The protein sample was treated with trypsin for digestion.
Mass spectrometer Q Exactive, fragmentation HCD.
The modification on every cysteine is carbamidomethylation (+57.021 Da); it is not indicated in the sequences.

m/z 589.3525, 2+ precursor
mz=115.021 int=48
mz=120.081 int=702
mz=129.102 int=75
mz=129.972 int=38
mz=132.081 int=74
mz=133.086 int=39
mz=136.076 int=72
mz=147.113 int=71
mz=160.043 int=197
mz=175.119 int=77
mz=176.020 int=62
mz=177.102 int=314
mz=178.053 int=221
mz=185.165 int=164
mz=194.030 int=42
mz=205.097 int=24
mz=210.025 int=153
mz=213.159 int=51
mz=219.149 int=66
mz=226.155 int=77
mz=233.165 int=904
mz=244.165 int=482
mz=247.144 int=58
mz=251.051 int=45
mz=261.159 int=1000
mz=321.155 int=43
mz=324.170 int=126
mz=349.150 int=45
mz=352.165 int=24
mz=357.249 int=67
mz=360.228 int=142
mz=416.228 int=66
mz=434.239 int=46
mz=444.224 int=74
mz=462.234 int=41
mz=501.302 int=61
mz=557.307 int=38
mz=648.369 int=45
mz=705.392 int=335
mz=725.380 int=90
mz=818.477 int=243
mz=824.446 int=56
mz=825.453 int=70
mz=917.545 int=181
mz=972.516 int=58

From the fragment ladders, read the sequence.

Precursor record: m/z 589.3525 | charge 2+ | neutral mass 1176.690 Da.

Here is the y series, read from the C-terminus and starting from water plus a proton (19.018):
y1 147.113: +128.095 = K
y2 244.165: +97.052 = P
y3 357.249: +113.084 = L/I
y5 501.302: +144.053 = tentatively G + S, order unknown
y6 648.369: +147.067 = F
y7 705.392: +57.023 = G
y8 818.477: +113.085 = L/I
y9 917.545: +99.068 = V
From the last y ion up to MH+: 260.15 = tentatively F + L/I, order unknown

b ladder, starting at 1.007 for a proton, read from the N-terminus:
b2 261.159: +260.152 = tentatively F + L/I, order unknown
b3 360.228: +99.069 = V

From these steps alone: [260.152 Da]VLGF[144.053 Da]LPK. Leu and Ile weigh the same, so both are written L.

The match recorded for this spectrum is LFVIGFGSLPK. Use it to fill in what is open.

LF weighs 260.152, for the gap of 260.152.
GS weighs 144.053, for the gap of 144.053.
The whole peptide comes to 1176.691 Da, against 1176.690 measured.

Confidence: almost certain
What each peak is: 147.113: y1, 244.165: y2, 357.249: y3, 501.302: y5, 648.369: y6, 705.392: y7, 818.477: y8, 917.545: y9, 261.159: b2, 360.228: b3, 129.102: y1-H2O, 226.155: y2-H2O, 233.165: a2, 177.102: internal GF-CO, 185.165: internal VI-CO, 205.097: internal GF, 213.159: internal VI, 219.149: internal FV-CO, 247.144: internal FV, 349.150: internal GFGS, 120.081: imm F